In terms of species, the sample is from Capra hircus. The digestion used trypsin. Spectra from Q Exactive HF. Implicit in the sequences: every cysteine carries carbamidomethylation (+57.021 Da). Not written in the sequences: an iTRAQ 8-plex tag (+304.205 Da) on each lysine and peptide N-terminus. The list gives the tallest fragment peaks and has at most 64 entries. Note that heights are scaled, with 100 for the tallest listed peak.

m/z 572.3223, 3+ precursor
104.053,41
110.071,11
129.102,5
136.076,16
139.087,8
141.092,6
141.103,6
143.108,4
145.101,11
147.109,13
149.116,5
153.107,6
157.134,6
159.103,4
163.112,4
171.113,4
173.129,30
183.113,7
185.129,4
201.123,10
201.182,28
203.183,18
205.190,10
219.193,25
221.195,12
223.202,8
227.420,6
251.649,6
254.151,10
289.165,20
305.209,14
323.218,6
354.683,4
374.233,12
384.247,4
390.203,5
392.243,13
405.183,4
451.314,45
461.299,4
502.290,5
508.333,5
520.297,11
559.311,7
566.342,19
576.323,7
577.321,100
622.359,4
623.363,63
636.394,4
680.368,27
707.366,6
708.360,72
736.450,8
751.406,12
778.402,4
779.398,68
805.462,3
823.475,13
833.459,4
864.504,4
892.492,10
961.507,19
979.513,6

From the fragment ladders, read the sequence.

The 3+ precursor at m/z 572.3223 corresponds to a neutral mass of 1713.945 Da.

The y ladder begins at 19.018 (water plus a proton) and is read from the C-terminus:
y1 451.314: +432.296 = K(+304.21)
y2 566.342: +115.028 = D
y3 623.363: +57.021 = G
y4 736.450: +113.087 = L/I
y5 823.475: +87.025 = S
Between the last y ion and the whole peptide (MH+): 891.48 = residues not identified by this step

b series | from N-terminus | start H+ (1.007):
b1 392.243: +391.236 = S with the terminal +304.21
b2 520.297: +128.054 = Q
b3 577.321: +57.024 = G
b4 708.360: +131.039 = M
b5 779.398: +71.038 = A
b7 979.513: +200.115 = a gap, perhaps L/I + S, or T + V

Joining the ladders at b 779.398 and y 823.475: 113.09 = L/I

Match = SQGMALSLGDK, mass (calc.) = 1713.954 Da. Caveat: nothing in these steps tells L from I.

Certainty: 99%
Matched peaks: immonium M 104.053, AL-CO internal 157.134, LG internal 171.113, LS-CO internal 173.129, LS-H2O internal 183.113, AL internal 185.129, LS internal 201.123, tag ion 305.209, b1 392.243, y1 451.314, b2-H2O 502.290, b2 520.297, b3-H2O 559.311, y2 566.342, b3 577.321, y3 623.363, a4 680.368, b4 708.360, y4 736.450, a5 751.406, b5 779.398, y5-H2O 805.462, y5 823.475, b7-H2O 961.507, b7 979.513